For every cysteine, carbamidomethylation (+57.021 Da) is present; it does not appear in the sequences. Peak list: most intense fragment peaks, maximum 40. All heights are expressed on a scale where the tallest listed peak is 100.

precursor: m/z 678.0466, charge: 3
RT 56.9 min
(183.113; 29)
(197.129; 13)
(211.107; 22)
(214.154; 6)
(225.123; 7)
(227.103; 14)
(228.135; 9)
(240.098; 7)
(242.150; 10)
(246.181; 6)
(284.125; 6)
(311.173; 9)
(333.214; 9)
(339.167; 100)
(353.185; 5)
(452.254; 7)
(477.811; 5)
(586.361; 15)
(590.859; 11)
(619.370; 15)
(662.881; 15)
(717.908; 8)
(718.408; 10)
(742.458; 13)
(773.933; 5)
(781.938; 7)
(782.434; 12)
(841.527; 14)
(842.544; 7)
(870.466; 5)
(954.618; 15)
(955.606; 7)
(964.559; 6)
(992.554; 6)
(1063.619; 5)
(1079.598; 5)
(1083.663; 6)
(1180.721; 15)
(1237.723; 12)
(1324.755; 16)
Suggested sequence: [Gln->pyro-Glu]-QVQLQQSGPELVRPGVSVK
Probability: 99%
Modifications: cyclisation to pyroglutamate on the N-terminus; Molecular formula: C89H150N26O28; Theoretical neutral mass: 2031.1113 Da; Error: +3.3 ppm; Backbone bonds with an ion: 13 of 18; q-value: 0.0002; Neutral mass: 2031.118 Da
Annotated peaks: 246.181: y2, 333.214: y3, 586.361: y6, 742.458: y7, 841.527: y8, 954.618: y9, 477.811: y9++, 1083.663: y10, 1180.721: y11, 590.859: y11++, 1237.723: y12, 619.370: y12++, 1324.755: y13, 662.881: y13++, 211.107: b2, 339.167: b3, 452.254: b4, 717.908: y14-H2O++, 718.408: y14-NH3++, 781.938: y15-H2O++, 782.434: y15-NH3++, 183.113: a2, 311.173: a3, 214.154: internal-QL-CO, 227.103: internal-PE, 228.135: internal-VQ, 242.150: internal-QL, 284.125: internal-GPE

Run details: The protease here was trypsin. Recorded with HCD fragmentation (instrument: Q Exactive).